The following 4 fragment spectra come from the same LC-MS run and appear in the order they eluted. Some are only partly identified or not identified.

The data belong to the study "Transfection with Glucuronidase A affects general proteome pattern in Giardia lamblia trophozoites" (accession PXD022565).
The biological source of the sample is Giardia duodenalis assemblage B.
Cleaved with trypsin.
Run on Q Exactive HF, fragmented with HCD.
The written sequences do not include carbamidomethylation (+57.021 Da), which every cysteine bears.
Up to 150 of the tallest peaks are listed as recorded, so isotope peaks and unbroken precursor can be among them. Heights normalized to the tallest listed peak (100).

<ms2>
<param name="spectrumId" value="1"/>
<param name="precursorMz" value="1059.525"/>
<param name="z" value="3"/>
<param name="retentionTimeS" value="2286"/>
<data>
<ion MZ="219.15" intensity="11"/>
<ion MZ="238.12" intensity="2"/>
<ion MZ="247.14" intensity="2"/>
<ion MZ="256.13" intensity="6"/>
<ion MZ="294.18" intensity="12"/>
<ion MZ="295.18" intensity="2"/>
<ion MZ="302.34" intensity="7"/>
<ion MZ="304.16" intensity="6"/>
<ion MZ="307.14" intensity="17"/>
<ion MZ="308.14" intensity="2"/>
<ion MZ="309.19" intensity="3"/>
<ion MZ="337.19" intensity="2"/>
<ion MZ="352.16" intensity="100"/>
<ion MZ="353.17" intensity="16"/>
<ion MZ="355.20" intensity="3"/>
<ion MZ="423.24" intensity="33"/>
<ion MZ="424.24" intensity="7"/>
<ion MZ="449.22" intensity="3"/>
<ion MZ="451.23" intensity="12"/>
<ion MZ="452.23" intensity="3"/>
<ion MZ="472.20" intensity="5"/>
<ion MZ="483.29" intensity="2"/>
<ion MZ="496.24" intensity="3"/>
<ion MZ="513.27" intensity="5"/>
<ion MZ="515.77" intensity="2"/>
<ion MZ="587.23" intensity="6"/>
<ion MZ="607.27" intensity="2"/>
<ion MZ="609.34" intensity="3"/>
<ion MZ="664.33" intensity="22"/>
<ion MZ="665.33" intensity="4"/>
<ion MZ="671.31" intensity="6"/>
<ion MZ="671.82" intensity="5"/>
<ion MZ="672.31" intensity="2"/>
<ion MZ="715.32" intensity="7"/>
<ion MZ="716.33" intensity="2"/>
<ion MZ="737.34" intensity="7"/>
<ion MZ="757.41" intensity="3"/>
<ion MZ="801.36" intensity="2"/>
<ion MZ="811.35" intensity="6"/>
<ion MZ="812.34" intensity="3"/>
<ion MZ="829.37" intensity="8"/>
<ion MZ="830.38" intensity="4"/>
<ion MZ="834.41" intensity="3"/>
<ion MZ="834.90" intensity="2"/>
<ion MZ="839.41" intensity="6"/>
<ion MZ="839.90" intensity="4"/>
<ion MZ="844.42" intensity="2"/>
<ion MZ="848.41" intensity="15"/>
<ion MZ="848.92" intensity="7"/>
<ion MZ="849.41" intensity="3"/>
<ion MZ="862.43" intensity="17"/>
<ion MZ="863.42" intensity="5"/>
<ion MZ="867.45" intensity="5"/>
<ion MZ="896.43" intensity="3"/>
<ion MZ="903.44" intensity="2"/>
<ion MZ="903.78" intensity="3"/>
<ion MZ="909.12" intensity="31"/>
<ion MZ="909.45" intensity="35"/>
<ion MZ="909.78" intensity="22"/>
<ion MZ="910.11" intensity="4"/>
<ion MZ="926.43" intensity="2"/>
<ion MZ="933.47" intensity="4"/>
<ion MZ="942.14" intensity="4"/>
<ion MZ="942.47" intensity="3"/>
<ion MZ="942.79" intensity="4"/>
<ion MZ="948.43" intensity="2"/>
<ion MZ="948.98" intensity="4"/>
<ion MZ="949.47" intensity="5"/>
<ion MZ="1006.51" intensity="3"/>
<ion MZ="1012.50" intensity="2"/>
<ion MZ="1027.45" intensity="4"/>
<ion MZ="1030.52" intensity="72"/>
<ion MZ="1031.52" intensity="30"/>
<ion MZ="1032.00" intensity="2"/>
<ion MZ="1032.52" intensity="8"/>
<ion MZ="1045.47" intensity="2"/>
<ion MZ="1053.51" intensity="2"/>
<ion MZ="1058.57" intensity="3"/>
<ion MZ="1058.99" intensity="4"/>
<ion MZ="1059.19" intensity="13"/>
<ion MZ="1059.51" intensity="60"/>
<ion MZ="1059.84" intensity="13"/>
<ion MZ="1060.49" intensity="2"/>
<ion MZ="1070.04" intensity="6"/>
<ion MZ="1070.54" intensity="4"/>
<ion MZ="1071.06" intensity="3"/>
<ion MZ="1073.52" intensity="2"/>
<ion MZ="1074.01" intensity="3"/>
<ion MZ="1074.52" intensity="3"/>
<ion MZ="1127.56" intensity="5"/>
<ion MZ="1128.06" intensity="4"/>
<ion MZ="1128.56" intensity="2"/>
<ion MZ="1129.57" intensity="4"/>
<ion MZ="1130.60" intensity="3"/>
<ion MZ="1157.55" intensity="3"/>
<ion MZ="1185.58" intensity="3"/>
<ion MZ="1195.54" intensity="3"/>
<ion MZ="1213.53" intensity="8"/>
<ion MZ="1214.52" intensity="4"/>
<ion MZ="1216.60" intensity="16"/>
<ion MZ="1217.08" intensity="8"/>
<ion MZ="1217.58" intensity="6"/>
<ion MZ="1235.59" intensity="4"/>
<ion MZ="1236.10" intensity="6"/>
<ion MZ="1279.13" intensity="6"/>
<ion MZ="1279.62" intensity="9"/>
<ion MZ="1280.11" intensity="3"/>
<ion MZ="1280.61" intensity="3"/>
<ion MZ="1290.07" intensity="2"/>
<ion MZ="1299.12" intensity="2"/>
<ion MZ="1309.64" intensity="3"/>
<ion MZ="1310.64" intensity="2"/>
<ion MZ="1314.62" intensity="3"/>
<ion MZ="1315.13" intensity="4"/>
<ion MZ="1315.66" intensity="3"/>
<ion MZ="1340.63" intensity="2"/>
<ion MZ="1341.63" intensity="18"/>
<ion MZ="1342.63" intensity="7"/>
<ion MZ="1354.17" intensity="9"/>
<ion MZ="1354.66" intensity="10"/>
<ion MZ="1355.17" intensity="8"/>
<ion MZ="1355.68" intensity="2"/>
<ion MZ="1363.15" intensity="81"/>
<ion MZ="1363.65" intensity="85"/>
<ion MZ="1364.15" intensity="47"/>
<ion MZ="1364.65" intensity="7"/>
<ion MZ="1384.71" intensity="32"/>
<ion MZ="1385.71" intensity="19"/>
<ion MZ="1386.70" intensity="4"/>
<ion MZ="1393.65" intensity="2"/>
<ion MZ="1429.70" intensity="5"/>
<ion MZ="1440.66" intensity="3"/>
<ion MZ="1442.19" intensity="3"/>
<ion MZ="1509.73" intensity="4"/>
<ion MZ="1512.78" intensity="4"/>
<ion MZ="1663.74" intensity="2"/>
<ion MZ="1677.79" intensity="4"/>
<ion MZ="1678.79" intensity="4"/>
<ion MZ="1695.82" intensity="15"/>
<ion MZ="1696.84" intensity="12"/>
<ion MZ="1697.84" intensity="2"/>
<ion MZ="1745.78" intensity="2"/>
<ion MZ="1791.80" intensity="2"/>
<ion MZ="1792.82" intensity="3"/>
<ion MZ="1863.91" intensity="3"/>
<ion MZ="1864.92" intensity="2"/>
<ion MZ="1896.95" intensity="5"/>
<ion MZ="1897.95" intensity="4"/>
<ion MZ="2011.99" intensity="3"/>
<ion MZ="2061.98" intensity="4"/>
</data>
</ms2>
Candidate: none found

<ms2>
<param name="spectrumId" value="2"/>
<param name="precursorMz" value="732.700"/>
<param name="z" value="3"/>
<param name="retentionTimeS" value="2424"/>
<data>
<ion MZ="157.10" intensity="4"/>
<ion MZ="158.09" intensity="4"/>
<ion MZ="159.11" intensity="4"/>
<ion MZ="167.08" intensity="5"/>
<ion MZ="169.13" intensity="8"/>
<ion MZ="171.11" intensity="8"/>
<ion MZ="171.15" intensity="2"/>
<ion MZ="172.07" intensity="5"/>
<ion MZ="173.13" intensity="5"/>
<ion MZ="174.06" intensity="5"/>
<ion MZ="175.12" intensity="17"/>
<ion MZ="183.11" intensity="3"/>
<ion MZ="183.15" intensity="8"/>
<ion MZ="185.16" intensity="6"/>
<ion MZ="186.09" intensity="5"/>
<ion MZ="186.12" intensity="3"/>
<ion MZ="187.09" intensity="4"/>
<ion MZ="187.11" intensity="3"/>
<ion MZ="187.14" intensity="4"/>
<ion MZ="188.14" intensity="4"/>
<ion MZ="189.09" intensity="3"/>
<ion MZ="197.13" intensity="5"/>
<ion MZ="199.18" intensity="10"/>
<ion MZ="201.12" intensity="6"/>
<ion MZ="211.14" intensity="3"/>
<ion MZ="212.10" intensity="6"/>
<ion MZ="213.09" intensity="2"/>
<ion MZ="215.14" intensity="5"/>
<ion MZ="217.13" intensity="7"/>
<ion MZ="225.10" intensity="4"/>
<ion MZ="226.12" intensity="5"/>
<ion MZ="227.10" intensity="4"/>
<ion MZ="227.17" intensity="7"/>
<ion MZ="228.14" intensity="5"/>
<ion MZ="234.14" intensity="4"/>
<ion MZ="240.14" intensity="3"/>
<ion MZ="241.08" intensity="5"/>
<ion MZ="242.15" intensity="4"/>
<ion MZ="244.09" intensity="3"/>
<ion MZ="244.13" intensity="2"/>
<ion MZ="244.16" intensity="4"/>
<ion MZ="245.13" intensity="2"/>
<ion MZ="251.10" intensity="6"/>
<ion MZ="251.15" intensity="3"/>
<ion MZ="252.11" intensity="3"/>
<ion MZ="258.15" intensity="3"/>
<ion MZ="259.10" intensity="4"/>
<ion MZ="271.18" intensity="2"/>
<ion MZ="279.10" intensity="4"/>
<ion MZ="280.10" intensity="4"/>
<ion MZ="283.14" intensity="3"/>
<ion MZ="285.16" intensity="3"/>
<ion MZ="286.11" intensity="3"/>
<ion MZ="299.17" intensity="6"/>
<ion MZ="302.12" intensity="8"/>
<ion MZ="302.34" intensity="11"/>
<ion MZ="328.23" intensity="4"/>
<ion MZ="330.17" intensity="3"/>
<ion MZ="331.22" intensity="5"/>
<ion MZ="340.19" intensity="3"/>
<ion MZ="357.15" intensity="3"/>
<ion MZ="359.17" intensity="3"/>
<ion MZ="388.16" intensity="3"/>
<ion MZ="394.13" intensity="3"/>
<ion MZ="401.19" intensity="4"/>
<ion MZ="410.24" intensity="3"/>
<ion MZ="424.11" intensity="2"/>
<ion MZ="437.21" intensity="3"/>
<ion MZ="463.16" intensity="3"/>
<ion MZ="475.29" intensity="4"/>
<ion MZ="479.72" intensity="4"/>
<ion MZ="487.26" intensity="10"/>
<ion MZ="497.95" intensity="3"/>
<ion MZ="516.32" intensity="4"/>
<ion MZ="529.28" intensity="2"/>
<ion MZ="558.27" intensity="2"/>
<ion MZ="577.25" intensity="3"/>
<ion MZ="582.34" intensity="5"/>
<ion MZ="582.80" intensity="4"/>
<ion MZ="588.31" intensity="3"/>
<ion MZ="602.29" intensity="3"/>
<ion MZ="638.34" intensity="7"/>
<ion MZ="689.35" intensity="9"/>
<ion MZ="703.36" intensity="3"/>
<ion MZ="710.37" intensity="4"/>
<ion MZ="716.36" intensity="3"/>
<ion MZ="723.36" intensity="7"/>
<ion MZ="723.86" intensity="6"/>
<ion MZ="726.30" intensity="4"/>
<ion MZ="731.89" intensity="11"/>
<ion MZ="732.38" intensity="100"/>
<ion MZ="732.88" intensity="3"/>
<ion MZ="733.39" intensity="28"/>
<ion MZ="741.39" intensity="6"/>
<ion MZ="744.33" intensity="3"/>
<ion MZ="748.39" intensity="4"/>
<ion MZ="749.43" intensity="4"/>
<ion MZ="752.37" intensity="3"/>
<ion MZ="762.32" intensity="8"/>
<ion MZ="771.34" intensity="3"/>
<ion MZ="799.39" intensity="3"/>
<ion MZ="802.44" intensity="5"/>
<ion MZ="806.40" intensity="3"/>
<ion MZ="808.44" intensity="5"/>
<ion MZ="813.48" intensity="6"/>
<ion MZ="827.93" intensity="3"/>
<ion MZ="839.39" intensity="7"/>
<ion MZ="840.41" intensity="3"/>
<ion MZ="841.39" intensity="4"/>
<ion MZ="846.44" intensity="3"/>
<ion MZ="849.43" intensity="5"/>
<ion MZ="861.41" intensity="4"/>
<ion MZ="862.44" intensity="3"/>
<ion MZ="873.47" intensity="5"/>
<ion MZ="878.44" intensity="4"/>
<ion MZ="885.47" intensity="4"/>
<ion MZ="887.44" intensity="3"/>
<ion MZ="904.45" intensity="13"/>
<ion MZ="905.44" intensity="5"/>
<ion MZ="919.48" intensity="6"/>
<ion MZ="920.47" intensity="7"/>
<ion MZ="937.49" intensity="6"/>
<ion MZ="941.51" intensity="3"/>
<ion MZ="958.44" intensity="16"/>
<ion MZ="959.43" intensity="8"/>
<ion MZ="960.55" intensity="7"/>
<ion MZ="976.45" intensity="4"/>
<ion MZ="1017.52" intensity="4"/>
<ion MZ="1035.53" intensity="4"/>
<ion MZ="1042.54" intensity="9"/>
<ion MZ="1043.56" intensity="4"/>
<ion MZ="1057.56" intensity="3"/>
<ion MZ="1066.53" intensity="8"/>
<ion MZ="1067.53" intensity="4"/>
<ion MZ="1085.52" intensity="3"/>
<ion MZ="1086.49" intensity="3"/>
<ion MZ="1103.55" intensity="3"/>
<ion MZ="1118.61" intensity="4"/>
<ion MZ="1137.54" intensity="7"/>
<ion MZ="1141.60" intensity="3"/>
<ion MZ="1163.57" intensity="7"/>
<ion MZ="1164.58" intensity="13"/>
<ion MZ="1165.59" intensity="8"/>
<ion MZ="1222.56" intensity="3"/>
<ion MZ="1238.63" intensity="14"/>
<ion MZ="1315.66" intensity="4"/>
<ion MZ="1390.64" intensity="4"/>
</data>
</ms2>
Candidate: GNNAANPLESSVTTVSQLEHK [0.60]
Annotated peaks: b(2)+ 172.07 | b(3)+ 286.11 | b(4)+ 357.15 | y(6)+ 741.39 | b(8)+ 752.37 | y(15)++ 827.93 | y(17)++ 920.47 | y(8)+ 941.51 | y(9)+ 1042.54 | b(12)-NH3+ 1137.54 | y(10)+ 1141.60 | y(12)+ 1315.66

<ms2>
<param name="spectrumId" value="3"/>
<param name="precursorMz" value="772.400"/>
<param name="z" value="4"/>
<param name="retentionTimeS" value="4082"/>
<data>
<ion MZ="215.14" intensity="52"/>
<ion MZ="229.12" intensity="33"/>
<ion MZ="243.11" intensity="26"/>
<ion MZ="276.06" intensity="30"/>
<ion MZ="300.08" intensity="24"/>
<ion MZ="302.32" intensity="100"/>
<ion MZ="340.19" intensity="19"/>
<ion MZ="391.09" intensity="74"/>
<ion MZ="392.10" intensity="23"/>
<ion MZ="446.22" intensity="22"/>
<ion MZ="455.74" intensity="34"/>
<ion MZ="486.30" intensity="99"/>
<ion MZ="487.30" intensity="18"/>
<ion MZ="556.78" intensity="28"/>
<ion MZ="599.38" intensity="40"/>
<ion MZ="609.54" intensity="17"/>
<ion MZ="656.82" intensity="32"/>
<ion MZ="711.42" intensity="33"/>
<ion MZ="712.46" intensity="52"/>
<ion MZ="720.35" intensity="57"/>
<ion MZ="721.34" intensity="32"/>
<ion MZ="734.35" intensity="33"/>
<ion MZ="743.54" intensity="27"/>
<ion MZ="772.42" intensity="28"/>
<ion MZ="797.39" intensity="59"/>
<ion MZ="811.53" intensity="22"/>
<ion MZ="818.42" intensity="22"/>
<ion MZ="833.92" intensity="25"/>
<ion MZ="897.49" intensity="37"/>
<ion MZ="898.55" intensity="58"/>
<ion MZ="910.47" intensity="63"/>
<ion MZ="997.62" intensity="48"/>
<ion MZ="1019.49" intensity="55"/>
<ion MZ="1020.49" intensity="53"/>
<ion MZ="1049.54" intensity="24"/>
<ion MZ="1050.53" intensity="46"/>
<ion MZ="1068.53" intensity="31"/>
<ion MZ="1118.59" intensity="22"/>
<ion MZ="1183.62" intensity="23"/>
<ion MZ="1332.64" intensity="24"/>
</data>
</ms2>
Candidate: RPQDGATALMAACANGFDEIVSVLLPLEK [0.90]
Calculated mass: 3085.5576 Da
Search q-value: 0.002
Annotated peaks: int ANG 243.11 | int PLE 340.19 | b(9)++ 455.74 | y(4)+ 486.30 | y(4)+ iso1 487.30 | b(11)++ 556.78 | y(5)+ 599.38 | y(6)+ 712.46 | b(8)+ 797.39 | y(7)+ 811.53 | y(8)+ 898.55 | b(9)+ 910.47 | y(9)+ 997.62

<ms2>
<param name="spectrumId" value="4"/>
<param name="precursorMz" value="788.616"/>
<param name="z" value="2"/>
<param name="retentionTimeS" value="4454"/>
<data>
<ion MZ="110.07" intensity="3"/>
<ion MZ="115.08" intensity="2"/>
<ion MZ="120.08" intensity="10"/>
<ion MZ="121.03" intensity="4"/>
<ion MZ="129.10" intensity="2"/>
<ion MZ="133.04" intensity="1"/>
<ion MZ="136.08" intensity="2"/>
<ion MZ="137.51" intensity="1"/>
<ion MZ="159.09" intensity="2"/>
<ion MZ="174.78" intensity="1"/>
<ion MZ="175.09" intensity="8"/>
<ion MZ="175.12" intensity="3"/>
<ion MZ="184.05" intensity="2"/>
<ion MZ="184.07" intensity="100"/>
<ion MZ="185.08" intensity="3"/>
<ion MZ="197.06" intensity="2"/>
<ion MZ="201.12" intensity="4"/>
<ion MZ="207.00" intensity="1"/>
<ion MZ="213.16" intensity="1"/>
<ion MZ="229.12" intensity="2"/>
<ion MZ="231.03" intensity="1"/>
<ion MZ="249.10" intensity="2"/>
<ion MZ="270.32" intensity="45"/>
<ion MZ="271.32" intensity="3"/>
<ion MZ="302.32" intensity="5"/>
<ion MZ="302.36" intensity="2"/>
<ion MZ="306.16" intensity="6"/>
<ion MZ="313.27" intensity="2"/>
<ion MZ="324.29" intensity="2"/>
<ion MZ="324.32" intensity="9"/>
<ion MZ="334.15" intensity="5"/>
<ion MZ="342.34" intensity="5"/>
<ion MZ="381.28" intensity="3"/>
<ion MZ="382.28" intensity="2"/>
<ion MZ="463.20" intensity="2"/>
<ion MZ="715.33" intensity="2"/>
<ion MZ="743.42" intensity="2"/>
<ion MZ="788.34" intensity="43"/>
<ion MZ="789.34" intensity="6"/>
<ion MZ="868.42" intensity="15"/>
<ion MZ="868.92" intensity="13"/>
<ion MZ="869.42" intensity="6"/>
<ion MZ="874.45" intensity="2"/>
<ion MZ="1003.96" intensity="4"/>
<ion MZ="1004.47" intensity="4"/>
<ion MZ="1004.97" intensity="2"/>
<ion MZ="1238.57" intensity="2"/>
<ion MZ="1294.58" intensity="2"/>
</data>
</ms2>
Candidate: no reliable match